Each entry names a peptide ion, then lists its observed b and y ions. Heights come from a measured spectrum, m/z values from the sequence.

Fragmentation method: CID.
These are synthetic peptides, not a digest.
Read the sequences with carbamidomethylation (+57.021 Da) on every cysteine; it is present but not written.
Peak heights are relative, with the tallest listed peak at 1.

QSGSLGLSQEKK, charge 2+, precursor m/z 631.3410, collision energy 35
* 216.098 -> 0.044 [b2]
* 275.208 -> 0.467 [y2]
* 360.151 -> 0.044 [b4]
* 404.250 -> 0.067 [y3]
* 451.769 -> 0.111 [y8++]
* 473.235 -> 0.089 [b5]
* 495.285 -> 0.133 [y9++]
* 523.796 -> 0.422 [y10++]
* 530.257 -> 0.044 [b6]
* 532.309 -> 0.133 [y4]
* 558.288 -> 0.156 [b11++]
* 567.312 -> 0.289 [y11++]
* 619.341 -> 0.556 [y5]
* 643.341 -> 0.089 [b7]
* 732.425 -> 0.244 [y6]
* 789.446 -> 1.000 [y7]
* 858.432 -> 0.067 [b9]
* 902.531 -> 0.244 [y8]
* 987.474 -> 0.355 [b10]
* 989.563 -> 0.111 [y9]
* 1046.584 -> 0.267 [y10]
* 1115.569 -> 0.222 [b11]
* 1133.616 -> 0.089 [y11]

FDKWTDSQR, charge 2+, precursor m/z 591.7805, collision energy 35
* 263.103 -> 0.020 [b2]
* 303.178 -> 0.020 [y2]
* 390.210 -> 0.520 [y3]
* 391.198 -> 0.180 [b3]
* 460.733 -> 0.600 [y7++]
* 505.237 -> 0.170 [y4]
* 518.246 -> 0.140 [y8++]
* 577.277 -> 0.290 [b4]
* 606.284 -> 0.620 [y5]
* 678.325 -> 0.060 [b5]
* 792.363 -> 1.000 [y6]
* 793.352 -> 0.570 [b6]
* 880.384 -> 0.010 [b7]
* 920.458 -> 0.060 [y7]
* 1008.442 -> 0.020 [b8]

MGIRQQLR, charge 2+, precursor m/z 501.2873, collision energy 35
* 175.119 -> 0.580 [y1]
* 189.069 -> 0.110 [b2]
* 229.631 -> 0.040 [b4++]
* 288.203 -> 0.170 [y2]
* 293.660 -> 0.100 [b5++]
* 302.153 -> 0.140 [b3]
* 350.714 -> 0.080 [y5++]
* 357.689 -> 0.050 [b6++]
* 407.256 -> 0.130 [y6++]
* 414.231 -> 0.060 [b7++]
* 416.262 -> 0.270 [y3]
* 435.767 -> 0.110 [y7++]
* 458.254 -> 0.310 [b4]
* 544.320 -> 0.800 [y4]
* 586.313 -> 0.140 [b5]
* 700.421 -> 0.010 [y5]
* 714.372 -> 0.440 [b6]
* 827.456 -> 1.000 [b7]
* 870.527 -> 0.010 [y7]

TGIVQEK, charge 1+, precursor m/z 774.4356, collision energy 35
* 272.160 -> 0.360 [b3]
* 276.155 -> 0.140 [y2]
* 371.229 -> 0.300 [b4]
* 404.214 -> 0.530 [y3]
* 499.287 -> 0.350 [b5]
* 503.282 -> 1.000 [y4]
* 616.366 -> 0.200 [y5]
* 628.330 -> 0.730 [b6]
* 673.388 -> 0.090 [y6]

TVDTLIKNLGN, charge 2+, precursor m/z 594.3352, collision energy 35
* 190.082 -> 0.060 [y2]
* 201.123 -> 0.070 [b2]
* 303.166 -> 0.030 [y3]
* 316.150 -> 0.070 [b3]
* 329.698 -> 0.010 [y6++]
* 417.198 -> 0.120 [b4]
* 443.256 -> 0.030 [b8++]
* 494.277 -> 0.160 [y9++]
* 499.798 -> 0.040 [b9++]
* 528.308 -> 0.150 [b10++]
* 530.282 -> 0.380 [b5]
* 543.811 -> 0.050 [y10++]
* 545.304 -> 0.650 [y5]
* 643.366 -> 0.200 [b6]
* 658.388 -> 1.000 [y6]
* 771.472 -> 0.200 [y7]
* 872.520 -> 0.110 [y8]
* 885.504 -> 0.070 [b8]
* 987.547 -> 0.450 [y9]
* 998.588 -> 0.330 [b9]
* 1055.609 -> 0.280 [b10]

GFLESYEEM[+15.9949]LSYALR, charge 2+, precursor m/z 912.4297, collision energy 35
* 288.203 -> 0.120 [y2]
* 318.181 -> 0.060 [b3]
* 359.240 -> 0.460 [y3]
* 447.224 -> 0.090 [b4]
* 522.303 -> 0.970 [y4]
* 534.256 -> 0.080 [b5]
* 609.336 -> 1.000 [y5]
* 645.805 -> 0.020 [y10++]
* 689.321 -> 0.030 [y11++]
* 697.319 -> 0.150 [b6]
* 722.420 -> 0.440 [y6]
* 753.843 -> 0.120 [y12++]
* 810.385 -> 0.330 [y13++]
* 826.362 -> 0.160 [b7]
* 869.455 -> 0.380 [y7]
* 883.919 -> 0.010 [y14++]
* 955.404 -> 0.140 [b8]
* 998.498 -> 0.620 [y8]
* 1102.440 -> 0.200 [b9]
* 1127.540 -> 0.790 [y9]
* 1215.524 -> 0.500 [b10]
* 1290.604 -> 0.470 [y10]
* 1302.556 -> 0.550 [b11]
* 1377.635 -> 0.610 [y11]
* 1465.619 -> 0.210 [b12]
* 1506.678 -> 0.120 [y12]
* 1536.656 -> 0.150 [b13]
* 1649.740 -> 0.220 [b14]